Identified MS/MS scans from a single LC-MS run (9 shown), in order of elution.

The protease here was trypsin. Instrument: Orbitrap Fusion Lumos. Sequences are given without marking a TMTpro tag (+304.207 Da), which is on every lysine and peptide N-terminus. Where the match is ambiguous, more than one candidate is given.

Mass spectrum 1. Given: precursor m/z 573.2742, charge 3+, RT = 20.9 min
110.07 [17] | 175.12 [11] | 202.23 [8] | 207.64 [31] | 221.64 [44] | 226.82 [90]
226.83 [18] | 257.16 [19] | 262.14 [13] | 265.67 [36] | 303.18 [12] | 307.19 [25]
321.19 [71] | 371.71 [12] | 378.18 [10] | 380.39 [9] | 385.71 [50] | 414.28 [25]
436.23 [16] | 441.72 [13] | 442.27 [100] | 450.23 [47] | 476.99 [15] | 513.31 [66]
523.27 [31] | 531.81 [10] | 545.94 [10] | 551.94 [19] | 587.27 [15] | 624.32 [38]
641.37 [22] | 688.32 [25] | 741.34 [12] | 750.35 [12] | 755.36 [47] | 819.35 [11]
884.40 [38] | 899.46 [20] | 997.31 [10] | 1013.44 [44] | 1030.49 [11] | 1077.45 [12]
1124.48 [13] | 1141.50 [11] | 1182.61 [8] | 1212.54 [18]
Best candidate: HAQEEMTHM(ox)QR [high, 99%]
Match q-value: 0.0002
Order taken from the database: H8-M9
Peak annotations: immonium H 110.07 | y1 175.12 | b1^2 221.64 | b2^2 257.16 | y2 303.18 | b3^2 321.19 | b4^2 385.71 | a1 414.28 | b5-NH3^2 441.72 | b1 442.27 | b5^2 450.23 | b2 513.31 | y4-CH4SO 523.27 | parent-CH4SO^3 551.94 | y4 587.27 | y5-CH4SO 624.32 | b3 641.37 | y5 688.32 | y6-CH4SO 755.36 | y6 819.35 | y7-CH4SO 884.40 | b5 899.46 | y8-CH4SO 1013.44 | b6 1030.49 | y8 1077.45 | y9-CH4SO 1141.50 | y10-CH4SO 1212.54

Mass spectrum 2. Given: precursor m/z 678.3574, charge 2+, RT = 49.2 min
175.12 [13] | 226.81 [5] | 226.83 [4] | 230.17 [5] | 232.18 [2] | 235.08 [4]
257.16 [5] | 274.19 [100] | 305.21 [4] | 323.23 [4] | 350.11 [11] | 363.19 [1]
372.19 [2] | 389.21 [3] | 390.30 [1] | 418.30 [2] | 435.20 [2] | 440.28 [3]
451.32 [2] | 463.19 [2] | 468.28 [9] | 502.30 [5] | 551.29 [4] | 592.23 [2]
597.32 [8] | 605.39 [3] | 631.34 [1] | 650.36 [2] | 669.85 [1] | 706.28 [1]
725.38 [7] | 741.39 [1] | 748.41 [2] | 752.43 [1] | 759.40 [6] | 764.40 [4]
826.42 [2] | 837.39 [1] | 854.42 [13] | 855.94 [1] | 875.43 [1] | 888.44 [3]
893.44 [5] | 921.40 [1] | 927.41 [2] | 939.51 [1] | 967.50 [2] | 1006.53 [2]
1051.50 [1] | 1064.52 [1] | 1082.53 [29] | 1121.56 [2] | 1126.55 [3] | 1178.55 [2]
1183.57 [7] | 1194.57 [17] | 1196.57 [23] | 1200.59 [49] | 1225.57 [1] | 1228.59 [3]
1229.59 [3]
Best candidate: YEQEIDVR [high, 99%]
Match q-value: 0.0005
Order taken from the database: none
Peak annotations: y1 175.12 | y2-NH3 257.16 | y2 274.19 | whole tag 305.21 | y3-NH3 372.19 | y3 389.21 | a1 440.28 | b1 468.28 | y4 502.30 | b2 597.32 | y5 631.34 | parent-NH3^2 669.85 | b3 725.38 | y6-H2O 741.39 | y6 759.40 | a4 826.42 | b4-NH3 837.39 | b4 854.42 | y7 888.44 | a5 939.51 | b5 967.50 | b6-H2O 1064.52 | b6 1082.53

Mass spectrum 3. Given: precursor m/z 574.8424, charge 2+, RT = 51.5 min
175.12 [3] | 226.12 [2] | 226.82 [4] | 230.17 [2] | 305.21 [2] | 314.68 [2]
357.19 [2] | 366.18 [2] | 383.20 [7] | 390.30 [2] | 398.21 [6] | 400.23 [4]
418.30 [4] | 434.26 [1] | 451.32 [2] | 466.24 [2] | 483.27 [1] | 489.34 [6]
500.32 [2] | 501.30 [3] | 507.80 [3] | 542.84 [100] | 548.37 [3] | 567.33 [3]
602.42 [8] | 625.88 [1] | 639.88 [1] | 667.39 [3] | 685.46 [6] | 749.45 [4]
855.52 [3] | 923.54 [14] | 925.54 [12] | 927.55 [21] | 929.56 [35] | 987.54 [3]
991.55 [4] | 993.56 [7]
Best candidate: LALM(ox)PQR [fairly high, 90%]
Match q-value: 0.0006
Order taken from the database: P5-Q6
Peak annotations: y1 175.12 | whole tag 305.21 | y3-NH3 383.20 | a1 390.30 | y3 400.23 | b1 418.30 | y4-CH4SO 483.27 | b2 489.34 | parent-CH4SO^2 542.84 | b3 602.42 | y6-CH4SO 667.39 | b4-CH4SO 685.46 | b4 749.45

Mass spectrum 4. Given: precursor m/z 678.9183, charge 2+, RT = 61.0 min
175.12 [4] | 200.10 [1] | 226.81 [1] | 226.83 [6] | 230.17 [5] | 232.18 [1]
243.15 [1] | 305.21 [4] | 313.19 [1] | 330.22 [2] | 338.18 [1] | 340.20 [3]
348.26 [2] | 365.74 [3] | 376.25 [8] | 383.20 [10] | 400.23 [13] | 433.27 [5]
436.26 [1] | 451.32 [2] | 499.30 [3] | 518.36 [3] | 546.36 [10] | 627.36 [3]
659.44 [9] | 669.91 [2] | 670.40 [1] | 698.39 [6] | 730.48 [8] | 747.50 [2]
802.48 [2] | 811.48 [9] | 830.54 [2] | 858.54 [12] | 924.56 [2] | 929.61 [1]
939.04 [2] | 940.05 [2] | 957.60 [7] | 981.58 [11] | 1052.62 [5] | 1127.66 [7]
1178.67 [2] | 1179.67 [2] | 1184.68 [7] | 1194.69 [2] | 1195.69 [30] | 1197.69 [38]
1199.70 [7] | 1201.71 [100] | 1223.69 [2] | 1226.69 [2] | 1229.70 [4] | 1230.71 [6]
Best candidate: AGILAQVPAGR [high, 99%]
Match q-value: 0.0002
Order taken from the database: P8-G10
Peak annotations: y1 175.12 | whole tag 305.21 | int(LAQ) 313.19 | a1 348.26 | b1 376.25 | y4-NH3 383.20 | y4 400.23 | b2 433.27 | y5 499.30 | a3 518.36 | b3 546.36 | y6 627.36 | b4 659.44 | parent-H2O^2 669.91 | parent-NH3^2 670.40 | y7 698.39 | b5 730.48 | y8 811.48 | a6 830.54 | b6 858.54 | y9 924.56 | a7 929.61 | b7 957.60 | y10 981.58

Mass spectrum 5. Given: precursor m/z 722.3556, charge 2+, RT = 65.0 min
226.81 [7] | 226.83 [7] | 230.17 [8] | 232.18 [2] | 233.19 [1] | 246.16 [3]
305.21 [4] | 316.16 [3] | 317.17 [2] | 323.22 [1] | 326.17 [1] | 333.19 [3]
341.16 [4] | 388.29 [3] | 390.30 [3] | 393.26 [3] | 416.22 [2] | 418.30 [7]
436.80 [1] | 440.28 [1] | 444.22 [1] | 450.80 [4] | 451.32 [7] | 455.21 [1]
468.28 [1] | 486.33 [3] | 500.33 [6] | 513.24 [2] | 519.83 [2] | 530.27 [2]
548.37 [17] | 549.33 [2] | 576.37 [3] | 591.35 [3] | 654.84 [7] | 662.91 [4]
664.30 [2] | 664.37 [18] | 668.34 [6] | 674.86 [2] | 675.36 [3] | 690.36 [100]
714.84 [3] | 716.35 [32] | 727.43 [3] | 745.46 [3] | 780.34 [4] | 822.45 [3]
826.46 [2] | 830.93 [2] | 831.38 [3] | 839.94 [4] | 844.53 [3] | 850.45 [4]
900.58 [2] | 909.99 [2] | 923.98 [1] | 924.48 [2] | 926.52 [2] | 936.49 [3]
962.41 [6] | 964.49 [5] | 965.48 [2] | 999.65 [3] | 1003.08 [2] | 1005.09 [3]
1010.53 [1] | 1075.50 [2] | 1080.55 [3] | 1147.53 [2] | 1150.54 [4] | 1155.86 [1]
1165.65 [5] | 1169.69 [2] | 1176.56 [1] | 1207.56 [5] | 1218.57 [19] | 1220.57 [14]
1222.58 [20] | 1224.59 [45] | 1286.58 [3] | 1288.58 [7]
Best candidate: LMDWNM(ox)SAR [fairly high, 90%]
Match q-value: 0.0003
Order taken from the database: A8-R9
Peak annotations: y2 246.16 | whole tag 305.21 | y3-NH3 316.16 | y3 333.19 | a1 390.30 | y4-CH4SO 416.22 | b1 418.30 | y5-CH4SO 530.27 | b2 549.33 | b3 664.37 | parent-CH4SO^2 690.36 | y6-CH4SO 716.35 | y6 780.34 | a4 822.45 | y7-CH4SO 831.38 | b4 850.45 | a5 936.49 | y8-CH4SO 962.41 | b5 964.49

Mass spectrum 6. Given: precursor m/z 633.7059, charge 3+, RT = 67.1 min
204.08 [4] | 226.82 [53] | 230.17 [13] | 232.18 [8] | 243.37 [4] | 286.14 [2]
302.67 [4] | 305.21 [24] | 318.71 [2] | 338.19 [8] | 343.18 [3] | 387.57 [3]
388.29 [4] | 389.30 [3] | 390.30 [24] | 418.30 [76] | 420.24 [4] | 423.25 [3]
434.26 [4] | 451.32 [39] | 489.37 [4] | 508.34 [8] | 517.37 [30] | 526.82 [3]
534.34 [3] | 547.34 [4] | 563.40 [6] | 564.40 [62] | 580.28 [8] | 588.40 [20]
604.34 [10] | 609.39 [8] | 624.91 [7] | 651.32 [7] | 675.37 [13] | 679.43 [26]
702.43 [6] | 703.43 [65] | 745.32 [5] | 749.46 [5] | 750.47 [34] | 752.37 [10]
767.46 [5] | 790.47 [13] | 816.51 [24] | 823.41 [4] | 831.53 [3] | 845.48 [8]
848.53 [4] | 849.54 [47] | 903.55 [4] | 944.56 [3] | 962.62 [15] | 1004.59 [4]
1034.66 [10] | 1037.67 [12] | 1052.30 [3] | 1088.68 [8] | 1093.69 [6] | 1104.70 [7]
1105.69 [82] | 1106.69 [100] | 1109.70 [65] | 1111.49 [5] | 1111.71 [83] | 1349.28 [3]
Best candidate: ELVSGLTQSATGK [fairly high, 85%]; other [very low, 15%]
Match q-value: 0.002
Order taken from the database: V3-G5, S9-A10
Peak annotations: whole tag 305.21 | b1 434.26 | y1 451.32 | y2 508.34 | b2 547.34 | y3 609.39 | y5 767.46 | b5 790.47 | b6 903.55 | b7 1004.59

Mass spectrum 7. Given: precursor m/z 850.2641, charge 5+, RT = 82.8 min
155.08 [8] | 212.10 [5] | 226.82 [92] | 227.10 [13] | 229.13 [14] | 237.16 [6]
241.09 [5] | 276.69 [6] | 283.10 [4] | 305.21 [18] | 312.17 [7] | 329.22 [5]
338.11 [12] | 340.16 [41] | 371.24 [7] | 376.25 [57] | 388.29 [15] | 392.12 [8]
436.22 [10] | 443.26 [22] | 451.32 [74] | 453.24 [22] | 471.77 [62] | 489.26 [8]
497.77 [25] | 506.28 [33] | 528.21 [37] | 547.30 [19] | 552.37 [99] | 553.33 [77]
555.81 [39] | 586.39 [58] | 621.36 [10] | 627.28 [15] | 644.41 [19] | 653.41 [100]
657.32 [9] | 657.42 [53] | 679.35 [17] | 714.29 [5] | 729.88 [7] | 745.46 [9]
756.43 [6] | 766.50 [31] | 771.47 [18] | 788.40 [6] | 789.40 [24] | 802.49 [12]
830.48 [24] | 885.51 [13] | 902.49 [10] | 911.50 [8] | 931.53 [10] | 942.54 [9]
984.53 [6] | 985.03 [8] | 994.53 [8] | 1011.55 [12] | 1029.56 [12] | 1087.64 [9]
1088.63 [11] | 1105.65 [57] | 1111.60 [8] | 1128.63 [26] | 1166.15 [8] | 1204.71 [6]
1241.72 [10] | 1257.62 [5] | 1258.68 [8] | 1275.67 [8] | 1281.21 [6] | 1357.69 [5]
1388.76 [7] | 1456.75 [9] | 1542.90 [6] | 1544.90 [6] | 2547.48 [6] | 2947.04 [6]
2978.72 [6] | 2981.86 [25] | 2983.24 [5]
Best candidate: APLANNGSVLEQSTPNKWPEWDVPGGQLTTK [high, 99%]
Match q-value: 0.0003
Order taken from the database: P2-L3, E11-T14, P15-W18, P19-D22, P24-Q27
Peak annotations: int(PG) 155.08 | int(PN) 212.10 | int(PE) 227.10 | y2^2 276.69 | whole tag 305.21 | int(PGGQ) 340.16 | b1 376.25 | y1 451.32 | int(PGGQL) 453.24 | int(PEWD) 528.21 | y2 552.37 | y8^2 553.33 | b3 586.39 | int(PEWDV) 627.28 | int(PNK) 644.41 | y3 653.41 | b4 657.42 | y4 766.50 | b5 771.47 | int(PNKW) 830.48 | b6 885.51 | b7 942.54 | b8-H2O 1011.55 | b8 1029.56 | y8-H2O 1087.64 | y8-NH3 1088.63 | y8 1105.65 | b9-NH3 1111.60 | b9 1128.63 | y9 1204.71 | b10 1241.72 | b18^2 1258.68 | y17^2 1281.21

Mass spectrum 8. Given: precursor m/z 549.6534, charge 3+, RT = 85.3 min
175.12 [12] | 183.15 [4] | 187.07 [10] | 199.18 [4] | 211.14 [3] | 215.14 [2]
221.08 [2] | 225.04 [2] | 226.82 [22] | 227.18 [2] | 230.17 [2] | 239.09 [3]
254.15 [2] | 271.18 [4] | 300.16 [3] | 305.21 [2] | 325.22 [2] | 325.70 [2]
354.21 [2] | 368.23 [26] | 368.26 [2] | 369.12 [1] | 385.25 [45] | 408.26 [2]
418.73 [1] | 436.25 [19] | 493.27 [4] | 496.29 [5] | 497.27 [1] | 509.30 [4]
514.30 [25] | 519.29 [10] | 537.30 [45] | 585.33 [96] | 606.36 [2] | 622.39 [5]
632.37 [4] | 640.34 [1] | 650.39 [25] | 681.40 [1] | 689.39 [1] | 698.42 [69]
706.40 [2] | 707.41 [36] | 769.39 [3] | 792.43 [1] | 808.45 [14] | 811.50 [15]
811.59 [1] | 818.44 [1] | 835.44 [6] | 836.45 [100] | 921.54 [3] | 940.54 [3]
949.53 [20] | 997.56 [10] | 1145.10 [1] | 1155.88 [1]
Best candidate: MTIGEIIAEPLR [high, 99%]
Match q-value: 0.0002
Order taken from the database: P10-L11
Peak annotations: y1 175.12 | int(PL-CO) 183.15 | int(GE) 187.07 | int(II-CO) 199.18 | int(PL) 211.14 | int(TI) 215.14 | int(II) 227.18 | y2-NH3 271.18 | int(IGE) 300.16 | whole tag 305.21 | y3-NH3 368.23 | y3 385.25 | a1 408.26 | b1 436.25 | y4-H2O 496.29 | y4-NH3 497.27 | a2 509.30 | y4 514.30 | b2-H2O 519.29 | b2 537.30 | y5 585.33 | a3 622.39 | b3-H2O 632.37 | b3 650.39 | y6-NH3 681.40 | b4-H2O 689.39 | y6 698.42 | b4 707.41 | a5 808.45 | y7 811.50 | b5-H2O 818.44 | b5 836.45 | a6 921.54 | y8 940.54 | b6 949.53 | y9 997.56

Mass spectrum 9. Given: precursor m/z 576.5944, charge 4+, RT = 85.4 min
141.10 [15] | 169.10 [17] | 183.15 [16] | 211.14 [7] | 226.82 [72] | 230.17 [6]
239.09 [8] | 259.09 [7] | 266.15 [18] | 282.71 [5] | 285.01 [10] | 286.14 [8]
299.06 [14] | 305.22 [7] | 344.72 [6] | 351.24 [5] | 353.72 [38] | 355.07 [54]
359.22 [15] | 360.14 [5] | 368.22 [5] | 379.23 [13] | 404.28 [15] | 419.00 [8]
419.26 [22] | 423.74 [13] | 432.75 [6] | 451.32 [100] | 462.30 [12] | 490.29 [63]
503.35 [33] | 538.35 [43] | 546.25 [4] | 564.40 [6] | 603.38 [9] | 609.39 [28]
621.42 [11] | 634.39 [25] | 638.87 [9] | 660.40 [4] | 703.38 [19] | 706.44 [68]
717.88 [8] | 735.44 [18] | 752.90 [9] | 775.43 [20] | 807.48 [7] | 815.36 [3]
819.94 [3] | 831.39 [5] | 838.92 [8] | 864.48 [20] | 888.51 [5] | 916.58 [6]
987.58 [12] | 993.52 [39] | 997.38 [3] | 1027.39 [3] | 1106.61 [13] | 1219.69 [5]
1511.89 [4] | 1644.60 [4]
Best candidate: VVMTEELLPAPIPASK [high, 99%]
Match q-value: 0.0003
Order taken from the database: P9-A10, P11-I12
Peak annotations: int(PA-CO) 141.10 | int(PA) 169.10 | int(LP-CO) 183.15 | int(LP) 211.14 | int(EE) 259.09 | int(PAP) 266.15 | whole tag 305.22 | y4-H2O^2 344.72 | y4^2 353.72 | int(TEE) 360.14 | int(LPAP) 379.23 | b1 404.28 | y1 451.32 | b2 503.35 | y2 538.35 | y3 609.39 | b3 634.39 | y4 706.44 | b4 735.44 | b5 864.48 | y6 916.58 | b6 993.52 | b7 1106.61 | b8 1219.69